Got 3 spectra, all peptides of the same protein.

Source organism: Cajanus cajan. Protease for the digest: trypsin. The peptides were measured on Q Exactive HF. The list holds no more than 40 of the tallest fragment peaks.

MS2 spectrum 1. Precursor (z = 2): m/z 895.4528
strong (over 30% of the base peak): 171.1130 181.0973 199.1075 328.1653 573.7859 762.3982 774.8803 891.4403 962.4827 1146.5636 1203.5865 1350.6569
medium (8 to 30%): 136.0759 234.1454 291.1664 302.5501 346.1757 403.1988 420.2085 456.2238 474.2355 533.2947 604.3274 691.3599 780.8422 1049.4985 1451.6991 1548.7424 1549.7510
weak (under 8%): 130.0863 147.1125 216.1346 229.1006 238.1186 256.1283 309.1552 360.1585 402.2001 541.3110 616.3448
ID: AGIPTFGPSAEASALEGSK
Reliability: secure, 99%
Peak assignments: 1203.5865 (y13), 1146.5636 (y12), 181.0973 (PT-H2O internal), 199.1075 (PT internal), 1350.6569 (y14), 171.1130 (GI internal), 573.7859 (y12 2+), 762.3982 (y8), 774.8803 (y16 2+), 962.4827 (y10), 328.1653 (PTF-H2O internal), 891.4403 (y9), 691.3599 (y7), 1549.7510 (y16 isotope), 1451.6991 (y15), 420.2085 (y4), 1548.7424 (y16), 291.1664 (y3), 533.2947 (y5), 604.3274 (y6), 403.1988 (PTFG internal), 346.1757 (PTF internal), 234.1454 (y2), 1049.4985 (y11), 147.1125 (y1), 238.1186 (PSA-H2O internal), 402.2001 (y4-H2O), 130.0863 (y1-NH3), 216.1346 (y2-H2O), 256.1283 (PSA internal)

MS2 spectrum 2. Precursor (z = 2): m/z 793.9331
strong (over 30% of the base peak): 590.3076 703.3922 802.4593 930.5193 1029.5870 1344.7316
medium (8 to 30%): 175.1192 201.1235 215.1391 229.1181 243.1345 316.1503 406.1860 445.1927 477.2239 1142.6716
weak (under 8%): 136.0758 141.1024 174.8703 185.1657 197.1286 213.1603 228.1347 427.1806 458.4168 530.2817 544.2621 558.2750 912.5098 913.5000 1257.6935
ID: LESDLVQVLLAAC[+57.0215]R
Reliability: secure, 99%
Peak assignments: 930.5193 (y8), 1029.5870 (y9), 802.4593 (y7), 703.3922 (y6), 1344.7316 (y12), 590.3076 (y5), 243.1345 (b2), 215.1391 (a2), 477.2239 (y4), 316.1503 (SDL internal), 1142.6716 (y10), 201.1235 (DL-CO internal), 175.1192 (y1), 445.1927 (b4), 229.1181 (DL internal), 406.1860 (y3), 213.1603 (LV internal), 228.1347 (VQ internal), 1257.6935 (y11), 427.1806 (b4-H2O), 913.5000 (y8-NH3), 530.2817 (a5), 558.2750 (b5), 185.1657 (LV-CO internal)

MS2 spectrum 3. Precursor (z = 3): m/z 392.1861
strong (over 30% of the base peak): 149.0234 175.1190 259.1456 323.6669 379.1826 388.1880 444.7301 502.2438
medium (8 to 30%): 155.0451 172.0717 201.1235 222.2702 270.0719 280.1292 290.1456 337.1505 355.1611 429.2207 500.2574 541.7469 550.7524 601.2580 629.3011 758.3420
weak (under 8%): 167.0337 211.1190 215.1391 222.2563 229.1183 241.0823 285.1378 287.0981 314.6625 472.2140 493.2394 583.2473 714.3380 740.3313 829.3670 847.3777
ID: GNDLEEARDR
Reliability: secure, 99%
Peak assignments: 388.1880 (y6 2+), 259.1456 (y4 2+), 444.7301 (y7 2+), 175.1190 (y1), 502.2438 (y8 2+), 379.1826 (y6-H2O 2+), 323.6669 (y5 2+), 201.1235 (DL-CO internal), 500.2574 (y4-NH3), 155.0451 (b2-NH3), 172.0717 (b2), 629.3011 (y5-NH3), 758.3420 (y6-NH3), 270.0719 (b3-NH3), 550.7524 (y9-NH3 2+), 290.1456 (y2), 429.2207 (y3-NH3), 314.6625 (y5-H2O 2+), 229.1183 (DL internal), 287.0981 (b3), 493.2394 (y8-H2O 2+), 472.2140 (EARD internal)

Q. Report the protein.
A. phosphoribosylamine--glycine ligase (KK1_007070, A0A151U4Z1).

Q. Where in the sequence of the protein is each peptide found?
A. AGIPTFGPSAEASALEGSK (178-196), LESDLVQVLLAACR (395-408), GNDLEEARDR (485-494).

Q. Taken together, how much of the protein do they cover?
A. They cover 43 of 527 residues (8%).